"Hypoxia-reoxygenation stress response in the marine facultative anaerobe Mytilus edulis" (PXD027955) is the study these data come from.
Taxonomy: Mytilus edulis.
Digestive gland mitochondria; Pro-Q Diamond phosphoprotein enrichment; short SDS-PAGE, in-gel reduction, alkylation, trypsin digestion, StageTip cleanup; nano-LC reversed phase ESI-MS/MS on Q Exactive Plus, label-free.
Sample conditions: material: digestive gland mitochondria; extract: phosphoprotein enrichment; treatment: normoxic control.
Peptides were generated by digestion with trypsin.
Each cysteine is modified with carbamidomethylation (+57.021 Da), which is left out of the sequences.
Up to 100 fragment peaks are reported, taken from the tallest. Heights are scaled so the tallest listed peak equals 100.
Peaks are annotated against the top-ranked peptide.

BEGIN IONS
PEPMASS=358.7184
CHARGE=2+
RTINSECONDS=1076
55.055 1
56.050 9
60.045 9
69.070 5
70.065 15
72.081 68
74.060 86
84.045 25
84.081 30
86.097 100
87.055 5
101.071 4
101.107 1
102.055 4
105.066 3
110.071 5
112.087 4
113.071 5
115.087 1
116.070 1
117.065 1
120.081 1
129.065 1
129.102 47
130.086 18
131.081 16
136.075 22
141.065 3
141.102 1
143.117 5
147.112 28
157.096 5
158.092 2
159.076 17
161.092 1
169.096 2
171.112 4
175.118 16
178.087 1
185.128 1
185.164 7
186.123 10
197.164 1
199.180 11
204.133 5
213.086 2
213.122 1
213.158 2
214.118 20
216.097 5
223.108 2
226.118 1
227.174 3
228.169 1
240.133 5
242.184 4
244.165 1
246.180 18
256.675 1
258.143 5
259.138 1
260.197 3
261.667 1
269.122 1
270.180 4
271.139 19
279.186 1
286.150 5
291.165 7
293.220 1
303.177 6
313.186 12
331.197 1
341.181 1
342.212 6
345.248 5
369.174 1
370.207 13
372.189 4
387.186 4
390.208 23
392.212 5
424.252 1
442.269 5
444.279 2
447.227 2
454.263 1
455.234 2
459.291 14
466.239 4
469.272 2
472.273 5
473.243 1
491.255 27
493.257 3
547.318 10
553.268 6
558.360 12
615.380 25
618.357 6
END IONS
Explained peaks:
147.11,y1
246.18,y2
345.25,y3
459.29,y4
558.36,y5
615.38,y6
159.08,b2
258.14,b3
372.19,b4
129.10,y1-H2O
130.09,y1-NH3
228.17,y2-H2O
442.27,y4-NH3
141.07,b2-H2O
240.13,b3-H2O
74.06,a1
131.08,a2
271.14,int(GVN)
313.19,int(VNV)
370.21,int(GVNV)
72.08,V immonium
84.08,K-NH3 immonium
87.06,N immonium
101.11,K immonium
Leading candidate: TGVNVVK (0.99)
Modifications: none
Elemental formula: C31H57N9O10
Calculated monoisotopic mass: 715.4228 Da
Error: -0.8 ppm
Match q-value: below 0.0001
Precursor neutral mass: 715.422 Da
Order taken from the database: none